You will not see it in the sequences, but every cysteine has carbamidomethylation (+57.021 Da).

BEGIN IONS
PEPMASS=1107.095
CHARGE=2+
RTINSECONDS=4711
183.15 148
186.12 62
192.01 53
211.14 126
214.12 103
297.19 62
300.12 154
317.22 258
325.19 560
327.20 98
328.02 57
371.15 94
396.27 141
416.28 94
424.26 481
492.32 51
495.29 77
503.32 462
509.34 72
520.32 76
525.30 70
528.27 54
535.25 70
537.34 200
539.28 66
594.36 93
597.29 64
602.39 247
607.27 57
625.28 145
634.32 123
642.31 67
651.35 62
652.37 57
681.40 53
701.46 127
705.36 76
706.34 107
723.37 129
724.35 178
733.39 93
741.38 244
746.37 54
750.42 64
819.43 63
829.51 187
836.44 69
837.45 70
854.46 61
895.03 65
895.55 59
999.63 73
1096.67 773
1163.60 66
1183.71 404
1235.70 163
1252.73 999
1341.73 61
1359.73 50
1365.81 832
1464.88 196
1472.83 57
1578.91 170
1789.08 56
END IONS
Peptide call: not identified
Measured neutral mass: 2212.175 Da

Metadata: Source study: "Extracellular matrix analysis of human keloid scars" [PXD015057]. Source species: Homo sapiens. Sample details: material: dermis (de-epithelialized skin); extract: 0.5 M sodium chloride (loosely bound ECM fraction). Protease used: trypsin. The mass spectrometer used for acquisition was Q Exactive.